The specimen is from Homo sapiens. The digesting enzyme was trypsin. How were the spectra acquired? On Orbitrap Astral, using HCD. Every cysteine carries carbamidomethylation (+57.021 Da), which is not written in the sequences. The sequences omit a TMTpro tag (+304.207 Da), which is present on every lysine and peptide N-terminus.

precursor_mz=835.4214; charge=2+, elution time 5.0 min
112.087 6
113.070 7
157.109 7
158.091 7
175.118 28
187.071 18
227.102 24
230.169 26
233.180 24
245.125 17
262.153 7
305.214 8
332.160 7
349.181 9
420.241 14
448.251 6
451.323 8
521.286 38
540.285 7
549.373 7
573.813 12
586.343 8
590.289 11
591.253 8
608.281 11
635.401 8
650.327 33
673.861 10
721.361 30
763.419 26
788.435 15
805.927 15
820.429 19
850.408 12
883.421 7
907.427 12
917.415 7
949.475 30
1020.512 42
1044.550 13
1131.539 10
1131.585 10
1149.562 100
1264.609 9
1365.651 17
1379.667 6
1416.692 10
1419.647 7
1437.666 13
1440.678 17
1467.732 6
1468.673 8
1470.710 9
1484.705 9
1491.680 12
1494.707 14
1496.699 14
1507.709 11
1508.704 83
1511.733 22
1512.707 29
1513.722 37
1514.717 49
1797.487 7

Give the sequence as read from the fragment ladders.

Precursor neutral mass is 1668.828 Da (m/z 835.4214, charge state 2+).

We read the y series from the C-terminus, starting from water plus a proton (19.018):
y1 175.118: +156.100 = R
y2 262.153: +87.035 = S
y3 349.181: +87.028 = S
y4 448.251: +99.070 = V
y5 608.281: +160.030 = C(+57.02)
y6 721.361: +113.080 = L/I
y7 850.408: +129.047 = E
y8 907.427: +57.019 = G
y9 1020.512: +113.085 = L/I
y10 1149.562: +129.050 = E
From the end of the y ladder to the whole peptide (MH+): 520.27 = possibly D + T, or E + S, after taking off the terminal +304.21 (order not shown)

The b ladder begins at 1.007 (a proton) and is read from the N-terminus:
b2 521.286: +520.279 = possibly D + T, or E + S, after taking off the terminal +304.21 (order not shown)
b3 650.327: +129.041 = E
b4 763.419: +113.092 = L/I
b5 820.429: +57.010 = G
b6 949.475: +129.046 = E

These steps get as far as (520.279 Da)ELGELCVSSR, leaving the gaps open. Read L as L or I.

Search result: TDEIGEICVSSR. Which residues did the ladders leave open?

The gap of 520.279 is [TMTpro]-TD, calculated 520.282.
Whole peptide: calculated 1668.831 Da, measured 1668.828.

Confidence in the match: high, 99%
Fragment matches: [(112.087, "R-NH3 immonium"), (157.109, "y(1)-H2O+"), (158.091, "y(1)-NH3+"), (175.118, "y(1)+"), (187.071, "internal-GE"), (245.125, "y(2)-NH3+"), (262.153, "y(2)+"), (305.214, "whole tag"), (332.160, "y(3)-NH3+"), (349.181, "y(3)+"), (448.251, "y(4)+"), (521.286, "b(2)+"), (591.253, "y(5)-NH3+"), (608.281, "y(5)+"), (650.327, "b(3)+"), (721.361, "y(6)+"), (763.419, "b(4)+"), (820.429, "b(5)+"), (850.408, "y(7)+"), (907.427, "y(8)+"), (949.475, "b(6)+"), (1020.512, "y(9)+"), (1044.550, "b(7)-H2O+"), (1131.539, "y(10)-H2O+"), (1149.562, "y(10)+")]